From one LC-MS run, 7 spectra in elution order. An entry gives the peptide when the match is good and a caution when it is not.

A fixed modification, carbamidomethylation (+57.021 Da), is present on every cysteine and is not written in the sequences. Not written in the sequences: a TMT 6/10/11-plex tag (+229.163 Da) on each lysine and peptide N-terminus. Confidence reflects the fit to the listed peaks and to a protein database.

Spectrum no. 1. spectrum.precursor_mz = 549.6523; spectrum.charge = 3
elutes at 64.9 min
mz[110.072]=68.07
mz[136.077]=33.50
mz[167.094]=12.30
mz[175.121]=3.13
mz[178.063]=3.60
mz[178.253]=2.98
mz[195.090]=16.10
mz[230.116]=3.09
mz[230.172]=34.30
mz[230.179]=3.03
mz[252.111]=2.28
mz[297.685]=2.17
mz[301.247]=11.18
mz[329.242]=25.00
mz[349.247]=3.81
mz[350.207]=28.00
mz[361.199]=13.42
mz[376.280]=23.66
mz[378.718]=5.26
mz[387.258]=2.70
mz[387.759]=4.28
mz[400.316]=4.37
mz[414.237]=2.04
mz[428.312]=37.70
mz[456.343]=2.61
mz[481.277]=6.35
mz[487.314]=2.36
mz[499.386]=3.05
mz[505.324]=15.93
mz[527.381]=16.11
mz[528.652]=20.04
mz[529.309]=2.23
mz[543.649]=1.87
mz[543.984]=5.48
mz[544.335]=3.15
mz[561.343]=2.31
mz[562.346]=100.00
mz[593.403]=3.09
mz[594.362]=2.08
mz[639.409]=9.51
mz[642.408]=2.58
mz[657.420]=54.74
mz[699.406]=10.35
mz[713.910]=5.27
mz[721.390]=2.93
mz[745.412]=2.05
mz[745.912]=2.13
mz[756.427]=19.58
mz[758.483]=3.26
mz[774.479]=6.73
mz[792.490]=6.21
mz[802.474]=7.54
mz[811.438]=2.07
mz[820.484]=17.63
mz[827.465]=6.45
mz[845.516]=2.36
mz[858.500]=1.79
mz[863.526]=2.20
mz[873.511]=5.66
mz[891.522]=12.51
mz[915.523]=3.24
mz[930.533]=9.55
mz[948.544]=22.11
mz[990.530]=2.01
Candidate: unassigned

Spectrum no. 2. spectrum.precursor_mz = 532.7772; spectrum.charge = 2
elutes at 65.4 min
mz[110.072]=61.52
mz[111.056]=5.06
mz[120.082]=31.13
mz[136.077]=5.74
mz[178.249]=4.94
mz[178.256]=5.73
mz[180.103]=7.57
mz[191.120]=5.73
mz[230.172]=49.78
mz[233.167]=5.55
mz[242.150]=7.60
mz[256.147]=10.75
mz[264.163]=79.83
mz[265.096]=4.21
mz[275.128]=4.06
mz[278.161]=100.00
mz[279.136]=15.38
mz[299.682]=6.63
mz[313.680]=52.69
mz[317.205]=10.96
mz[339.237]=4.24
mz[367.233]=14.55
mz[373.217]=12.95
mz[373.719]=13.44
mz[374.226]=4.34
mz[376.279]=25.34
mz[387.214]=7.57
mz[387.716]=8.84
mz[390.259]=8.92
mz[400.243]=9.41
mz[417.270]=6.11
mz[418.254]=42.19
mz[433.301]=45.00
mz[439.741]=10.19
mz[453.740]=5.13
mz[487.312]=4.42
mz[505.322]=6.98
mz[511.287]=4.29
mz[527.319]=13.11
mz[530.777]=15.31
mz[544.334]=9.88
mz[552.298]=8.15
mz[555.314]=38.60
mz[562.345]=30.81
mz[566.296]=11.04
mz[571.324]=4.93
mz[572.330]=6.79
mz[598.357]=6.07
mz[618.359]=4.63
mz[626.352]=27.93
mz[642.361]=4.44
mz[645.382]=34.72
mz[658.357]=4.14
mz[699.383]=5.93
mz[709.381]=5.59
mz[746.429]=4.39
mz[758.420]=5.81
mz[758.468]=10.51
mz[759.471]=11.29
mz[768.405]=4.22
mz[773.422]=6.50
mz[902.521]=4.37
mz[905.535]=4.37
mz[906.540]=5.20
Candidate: HFGAGSPY
Match probability: 60%
Peak assignments: [(110.072, "imm. H"), (120.082, "imm. F"), (136.077, "imm. Y"), (230.172, "tag ion"), (279.136, "y2+"), (339.237, "a1+"), (367.233, "b1+"), (571.324, "b3+"), (642.361, "b4+"), (699.383, "b5+"), (768.405, "b6-H2O+")]

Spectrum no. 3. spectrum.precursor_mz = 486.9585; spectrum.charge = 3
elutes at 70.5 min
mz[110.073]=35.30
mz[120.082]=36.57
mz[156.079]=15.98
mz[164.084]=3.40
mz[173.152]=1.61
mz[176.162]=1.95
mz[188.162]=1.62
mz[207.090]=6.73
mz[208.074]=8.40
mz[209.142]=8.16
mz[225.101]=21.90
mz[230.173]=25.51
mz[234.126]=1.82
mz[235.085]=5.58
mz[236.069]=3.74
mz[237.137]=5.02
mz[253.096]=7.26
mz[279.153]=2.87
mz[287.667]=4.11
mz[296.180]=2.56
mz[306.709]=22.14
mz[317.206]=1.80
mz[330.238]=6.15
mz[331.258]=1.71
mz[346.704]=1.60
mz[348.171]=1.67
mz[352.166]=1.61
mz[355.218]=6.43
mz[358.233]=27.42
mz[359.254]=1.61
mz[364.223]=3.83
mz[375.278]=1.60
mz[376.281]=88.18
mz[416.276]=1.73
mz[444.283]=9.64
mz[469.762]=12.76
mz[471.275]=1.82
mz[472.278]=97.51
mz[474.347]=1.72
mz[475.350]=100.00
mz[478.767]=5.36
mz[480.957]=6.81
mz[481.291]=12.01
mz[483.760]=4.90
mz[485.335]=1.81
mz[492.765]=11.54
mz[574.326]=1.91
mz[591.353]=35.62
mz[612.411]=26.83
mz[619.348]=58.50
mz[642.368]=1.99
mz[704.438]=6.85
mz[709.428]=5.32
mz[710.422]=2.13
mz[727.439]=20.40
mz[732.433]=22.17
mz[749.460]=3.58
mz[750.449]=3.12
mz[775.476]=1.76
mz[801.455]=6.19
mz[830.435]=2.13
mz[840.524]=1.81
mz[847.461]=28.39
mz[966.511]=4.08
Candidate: QNFLN(+0.98)HVK
Match probability: 99%
Mods: deamidation on N5
Error: +9.6 ppm
Share of listed intensity explained: 85%
Peak assignments: [(110.073, "imm. H"), (120.082, "imm. F"), (209.142, "int HV-CO"), (225.101, "int N(+0.98)H-CO"), (230.173, "tag ion"), (237.137, "int HV"), (253.096, "int N(+0.98)H"), (306.709, "y3++"), (330.238, "a1+"), (352.166, "int N(+0.98)HV"), (358.233, "b1+"), (359.254, "y1-NH3+"), (364.223, "y4++"), (376.281, "y1+"), (444.283, "a2+"), (472.278, "b2+"), (475.350, "y2+"), (480.957, "prec-H2O+++"), (483.760, "b6-H2O++"), (492.765, "b6++"), (591.353, "a3+"), (612.411, "y3+"), (619.348, "b3+"), (704.438, "a4+"), (709.428, "y4-H2O+"), (727.439, "y4+"), (732.433, "b4+"), (830.435, "b5-NH3+"), (840.524, "y5+"), (847.461, "b5+"), (966.511, "b6-H2O+")]

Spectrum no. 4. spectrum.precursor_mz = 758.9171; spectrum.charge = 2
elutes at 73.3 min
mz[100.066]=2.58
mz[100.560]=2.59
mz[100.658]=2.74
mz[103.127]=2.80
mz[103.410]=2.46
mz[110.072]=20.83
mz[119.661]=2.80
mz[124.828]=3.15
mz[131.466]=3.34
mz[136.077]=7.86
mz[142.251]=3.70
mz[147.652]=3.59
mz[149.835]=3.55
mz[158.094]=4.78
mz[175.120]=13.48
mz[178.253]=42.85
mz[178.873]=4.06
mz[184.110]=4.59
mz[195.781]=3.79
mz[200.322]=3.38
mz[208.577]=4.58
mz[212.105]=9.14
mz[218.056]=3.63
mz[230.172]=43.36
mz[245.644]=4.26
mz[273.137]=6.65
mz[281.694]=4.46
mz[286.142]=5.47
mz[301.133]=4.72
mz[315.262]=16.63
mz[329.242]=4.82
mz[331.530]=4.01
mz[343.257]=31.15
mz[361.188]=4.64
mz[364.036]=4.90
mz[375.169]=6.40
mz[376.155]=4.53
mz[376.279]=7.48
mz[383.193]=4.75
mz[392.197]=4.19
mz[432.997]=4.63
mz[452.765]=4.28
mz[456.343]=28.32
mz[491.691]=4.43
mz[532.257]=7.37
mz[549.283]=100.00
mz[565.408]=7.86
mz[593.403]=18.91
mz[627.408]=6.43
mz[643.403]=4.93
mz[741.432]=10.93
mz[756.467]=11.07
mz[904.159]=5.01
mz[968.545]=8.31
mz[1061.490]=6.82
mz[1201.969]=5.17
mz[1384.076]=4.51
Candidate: IIHYPDPNYR
Match probability: 99%
Mods: only the fixed ones
Error: +10.5 ppm
Share of listed intensity explained: 65%
Cleavage: one end was not made by the enzyme
Peak assignments: [(110.072, "imm. H"), (136.077, "imm. Y"), (158.094, "y1-NH3+"), (175.120, "y1+"), (184.110, "int PN-CO"), (212.105, "int PN"), (230.172, "tag ion"), (273.137, "int HY-CO"), (301.133, "int HY"), (315.262, "a1+"), (343.257, "b1+"), (375.169, "int PNY"), (376.155, "int YPD"), (456.343, "b2+"), (532.257, "y4-NH3+"), (549.283, "y4+"), (565.408, "a3+"), (593.403, "b3+"), (756.467, "b4+"), (968.545, "b6+"), (1061.490, "y8+")]

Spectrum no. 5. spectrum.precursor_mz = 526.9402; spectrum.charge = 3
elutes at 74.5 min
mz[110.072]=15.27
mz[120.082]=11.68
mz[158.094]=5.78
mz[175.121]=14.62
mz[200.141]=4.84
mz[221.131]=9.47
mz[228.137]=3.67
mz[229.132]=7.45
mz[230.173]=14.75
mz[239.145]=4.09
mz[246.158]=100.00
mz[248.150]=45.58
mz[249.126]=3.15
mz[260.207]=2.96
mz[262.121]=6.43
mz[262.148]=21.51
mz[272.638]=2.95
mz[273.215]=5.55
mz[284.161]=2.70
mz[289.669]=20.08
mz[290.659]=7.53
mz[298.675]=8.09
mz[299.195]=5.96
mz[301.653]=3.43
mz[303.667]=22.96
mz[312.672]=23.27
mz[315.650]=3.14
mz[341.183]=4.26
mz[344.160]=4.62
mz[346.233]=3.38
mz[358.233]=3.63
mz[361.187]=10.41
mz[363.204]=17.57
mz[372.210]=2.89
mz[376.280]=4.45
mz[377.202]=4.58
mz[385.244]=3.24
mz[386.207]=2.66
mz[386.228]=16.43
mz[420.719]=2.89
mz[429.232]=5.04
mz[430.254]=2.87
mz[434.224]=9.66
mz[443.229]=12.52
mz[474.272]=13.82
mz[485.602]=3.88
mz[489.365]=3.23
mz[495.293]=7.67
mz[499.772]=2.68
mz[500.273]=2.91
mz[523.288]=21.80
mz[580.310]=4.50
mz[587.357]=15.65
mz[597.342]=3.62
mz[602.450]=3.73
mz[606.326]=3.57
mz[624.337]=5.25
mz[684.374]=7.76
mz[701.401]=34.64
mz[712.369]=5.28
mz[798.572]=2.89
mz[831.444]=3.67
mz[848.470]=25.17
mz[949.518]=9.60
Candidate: CSH(+15.99)TFNLLDAR
Match probability: 75%
Peak assignments: [(110.072, "imm. H"), (120.082, "imm. F"), (158.094, "y1-NH3+"), (175.121, "y1+"), (200.141, "int NL-CO"), (221.131, "int TF-CO"), (228.137, "int NL"), (229.132, "y2-NH3+"), (230.173, "tag ion"), (246.158, "y2+"), (249.126, "int TF"), (262.121, "int FN"), (315.650, "b3++"), (344.160, "y3-NH3+"), (361.187, "y3+"), (474.272, "y4+"), (587.357, "y5+"), (684.374, "y6-NH3+"), (701.401, "y6+"), (831.444, "y7-NH3+"), (848.470, "y7+"), (949.518, "y8+")]

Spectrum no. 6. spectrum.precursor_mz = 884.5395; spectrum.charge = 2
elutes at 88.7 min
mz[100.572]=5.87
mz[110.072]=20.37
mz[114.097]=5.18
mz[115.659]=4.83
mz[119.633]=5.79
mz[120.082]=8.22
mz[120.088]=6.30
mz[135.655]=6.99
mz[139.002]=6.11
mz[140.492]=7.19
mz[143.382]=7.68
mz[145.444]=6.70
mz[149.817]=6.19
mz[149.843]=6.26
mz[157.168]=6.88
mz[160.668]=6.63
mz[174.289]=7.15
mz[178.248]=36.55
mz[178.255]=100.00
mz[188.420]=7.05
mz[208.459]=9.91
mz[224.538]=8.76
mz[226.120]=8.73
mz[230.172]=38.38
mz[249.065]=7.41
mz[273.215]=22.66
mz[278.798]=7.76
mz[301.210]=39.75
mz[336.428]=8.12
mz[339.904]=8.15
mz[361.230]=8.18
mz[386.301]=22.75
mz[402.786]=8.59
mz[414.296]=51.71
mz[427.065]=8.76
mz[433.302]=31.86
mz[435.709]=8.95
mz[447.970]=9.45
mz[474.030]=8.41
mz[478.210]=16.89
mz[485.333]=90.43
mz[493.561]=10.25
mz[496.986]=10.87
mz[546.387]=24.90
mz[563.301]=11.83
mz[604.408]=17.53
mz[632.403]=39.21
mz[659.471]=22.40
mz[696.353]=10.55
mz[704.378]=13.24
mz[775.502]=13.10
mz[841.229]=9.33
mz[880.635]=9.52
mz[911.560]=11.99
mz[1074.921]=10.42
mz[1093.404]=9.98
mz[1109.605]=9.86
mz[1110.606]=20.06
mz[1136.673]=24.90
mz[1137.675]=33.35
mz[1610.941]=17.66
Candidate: AIAFPQHDIIGK
Match probability: 99%
Mods: only the fixed ones
Error: +11.1 ppm
Share of listed intensity explained: 54%
Cleavage: one end was not made by the enzyme
Peak assignments: [(110.072, "imm. H"), (120.082, "imm. F"), (226.120, "int PQ"), (230.172, "tag ion"), (273.215, "a1+"), (301.210, "b1+"), (386.301, "a2+"), (414.296, "b2+"), (433.302, "y2+"), (478.210, "int PQHD"), (485.333, "b3+"), (546.387, "y3+"), (604.408, "a4+"), (632.403, "b4+"), (659.471, "y4+"), (704.378, "int PQHDII"), (911.560, "y6+"), (1109.605, "b8+"), (1136.673, "y8+"), (1137.675, "y8+ isotope")]

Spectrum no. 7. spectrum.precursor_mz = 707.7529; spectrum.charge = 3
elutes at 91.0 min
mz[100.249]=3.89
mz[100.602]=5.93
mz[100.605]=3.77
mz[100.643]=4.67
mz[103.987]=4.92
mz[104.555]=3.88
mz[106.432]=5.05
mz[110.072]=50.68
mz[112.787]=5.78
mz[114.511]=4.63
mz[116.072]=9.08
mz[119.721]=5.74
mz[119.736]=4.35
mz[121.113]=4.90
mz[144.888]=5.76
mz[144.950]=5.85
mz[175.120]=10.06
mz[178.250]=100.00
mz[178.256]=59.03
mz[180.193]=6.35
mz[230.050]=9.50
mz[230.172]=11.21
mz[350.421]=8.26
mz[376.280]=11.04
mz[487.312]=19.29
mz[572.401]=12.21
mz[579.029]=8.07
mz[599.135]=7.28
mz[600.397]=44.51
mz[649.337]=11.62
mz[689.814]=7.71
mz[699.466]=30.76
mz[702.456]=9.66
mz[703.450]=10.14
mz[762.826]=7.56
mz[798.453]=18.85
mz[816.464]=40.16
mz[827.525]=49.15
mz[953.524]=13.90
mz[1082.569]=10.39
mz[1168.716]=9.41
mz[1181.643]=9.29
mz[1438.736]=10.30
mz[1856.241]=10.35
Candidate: TVGIVQIVEHP(+15.99)SLNTIR
Match probability: 70%
Peak assignments: [(110.072, "imm. H"), (175.120, "y1+"), (230.172, "tag ion"), (487.312, "b3+"), (572.401, "a4+"), (600.397, "b4+"), (699.466, "b5+"), (798.453, "y7-H2O+"), (816.464, "y7+"), (827.525, "b6+"), (953.524, "y8+"), (1082.569, "y9+"), (1168.716, "b9+"), (1181.643, "y10+")]

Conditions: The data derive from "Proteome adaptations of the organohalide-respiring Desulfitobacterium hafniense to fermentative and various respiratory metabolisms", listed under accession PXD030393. This one is from Desulfitobacterium hafniense DCB-2. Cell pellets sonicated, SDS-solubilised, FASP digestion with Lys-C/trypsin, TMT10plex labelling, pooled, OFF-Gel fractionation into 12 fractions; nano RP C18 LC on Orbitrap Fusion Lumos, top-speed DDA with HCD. Sample details: strain: DCB-2; material: cells; extract: OFF-Gel peptide fraction; fraction: 09. For digestion, trypsin was used. Acquisition: HCD on Orbitrap Fusion Lumos.